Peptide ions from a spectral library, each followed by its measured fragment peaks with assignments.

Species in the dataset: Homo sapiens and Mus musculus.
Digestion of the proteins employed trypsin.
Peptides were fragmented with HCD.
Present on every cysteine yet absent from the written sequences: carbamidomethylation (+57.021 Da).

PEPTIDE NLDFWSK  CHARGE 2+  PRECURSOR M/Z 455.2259
200.139;100 a2, 682.321;68 y5, 120.081;51 Imm-F, 234.144;48 y2, 159.091;46 Imm-W,
129.102;42 y1-H2O, 147.113;40 y1, 567.292;32 y4, 136.075;27, 130.086;23 y1-NH3,
420.225;23 y3, 201.123;23 internal-LD-CO, 438.201;22, 183.113;20, 805.391;19,
152.071;18, 155.118;18, 323.133;16, 141.102;15, 403.199;14 y3-NH3,
228.134;13 b2, 175.119;12, 110.071;12, 270.108;12, 632.321;11,
341.147;11, 295.141;10, 664.313;10 y5-H2O, 469.255;9, 229.118;9 internal-LD,
155.082;9, 795.409;8 y6, 130.066;8, 235.107;8, 216.135;8 y2-H2O,
260.196;7, 143.118;7, 421.028;7, 211.108;6 b2-NH3, 309.107;6
Conf.: 0.99

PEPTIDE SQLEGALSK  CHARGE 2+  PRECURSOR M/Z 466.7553
216.098;100 b2, 717.414;95 y7, 604.330;45 y6, 475.287;35 y5, 181.061;31,
234.145;30 y2, 828.445;25 y8-NH3, 129.102;22 y1-H2O, 120.081;19, 147.113;19 y1,
347.228;15 y3, 371.193;14 internal-QLE, 199.070;14 b2-NH3, 197.128;12, 136.075;11,
110.071;11, 175.119;11, 414.233;10 y8-H2O 2+, 329.180;10 b3, 258.109;10 internal-EGA,
586.320;9 y6-H2O, 130.086;9 y1-NH3, 188.103;8 a2, 605.341;7, 440.218;7 b4-H2O,
456.284;7, 434.724;6, 164.034;6, 482.225;6, 201.123;6 y4-NH3 2+,
215.139;5 internal-LE-CO, 198.088;5 b2-H2O, 242.150;5 internal-QL, 571.299;5, 343.197;5,
171.076;5, 243.135;5 internal-LE, 418.264;4 y4, 300.156;4 internal-LEG, 457.266;4
Conf.: 0.99

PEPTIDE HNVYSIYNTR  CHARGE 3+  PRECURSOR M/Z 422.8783
136.076;100 Imm-Y, 553.272;57 y4, 129.102;53, 110.071;39 Imm-H, 147.113;35,
510.228;26, 120.081;25, 351.177;24 b3, 390.210;24 y3, 130.086;23,
175.119;21 y1, 372.733;21, 583.263;21 b5-H2O, 395.205;21, 252.109;21 b2,
456.257;15, 747.416;15, 232.141;14, 173.128;13 internal-SI-CO, 601.262;12,
600.346;11, 576.281;11, 127.086;10, 691.343;9, 201.123;9 internal-SI,
514.238;9 b4, 260.197;9, 217.134;9, 454.335;9, 570.300;8,
639.274;8, 632.329;8, 155.082;8, 333.167;7 b3-H2O, 276.166;7 y2,
753.388;7 y6, 245.129;7, 355.271;7, 696.338;6 b6-H2O, 666.355;6 y5
Conf.: 0.99